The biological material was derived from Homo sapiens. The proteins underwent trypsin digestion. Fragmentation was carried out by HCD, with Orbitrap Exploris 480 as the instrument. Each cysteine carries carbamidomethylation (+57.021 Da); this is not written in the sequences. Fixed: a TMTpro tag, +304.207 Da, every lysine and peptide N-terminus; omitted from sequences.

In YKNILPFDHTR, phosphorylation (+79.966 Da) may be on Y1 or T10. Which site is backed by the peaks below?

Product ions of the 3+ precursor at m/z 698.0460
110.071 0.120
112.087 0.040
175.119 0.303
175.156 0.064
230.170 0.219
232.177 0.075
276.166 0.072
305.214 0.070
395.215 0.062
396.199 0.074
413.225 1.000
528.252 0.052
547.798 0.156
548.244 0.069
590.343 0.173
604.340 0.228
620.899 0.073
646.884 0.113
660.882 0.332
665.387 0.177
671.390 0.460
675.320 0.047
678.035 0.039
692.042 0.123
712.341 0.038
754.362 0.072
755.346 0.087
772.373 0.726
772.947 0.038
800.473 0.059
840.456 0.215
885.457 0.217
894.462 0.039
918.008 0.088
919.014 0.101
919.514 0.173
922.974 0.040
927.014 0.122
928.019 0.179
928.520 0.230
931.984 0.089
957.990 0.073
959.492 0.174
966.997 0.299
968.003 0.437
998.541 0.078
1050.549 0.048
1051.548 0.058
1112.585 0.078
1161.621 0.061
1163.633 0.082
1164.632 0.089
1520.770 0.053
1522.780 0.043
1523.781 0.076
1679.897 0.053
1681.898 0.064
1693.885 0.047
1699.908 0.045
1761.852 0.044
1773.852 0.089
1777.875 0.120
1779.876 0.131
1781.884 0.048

Y1 accounts for y3 at 413.225, b5++ at 660.882 and y6 at 772.373, which T10 cannot do. Y1 is the site: Y[+79.9663]KNILPFDHTR.

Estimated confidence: confident, 99%
Peaks accounted for: y3 at 413.225, y6 at 772.373, b5++ at 660.882, y1 at 175.119, b4++ at 604.340, y7 at 885.457, b8++ at 840.456, precursor-H3PO4+++ at 665.387, b3++ at 547.798, precursor-H2O+++ at 692.042, imm(H) at 110.071, y6-NH3 at 755.346, y9 at 1112.585, y8 at 998.541, y3-NH3 at 396.199, y2 at 276.166, y6-H2O at 754.362, intact tag at 305.214, b1 at 548.244, y3-H2O at 395.215, b8 at 1679.897, y4 at 528.252, y5 at 675.320, imm(R-NH3) at 112.087, y10++ at 772.947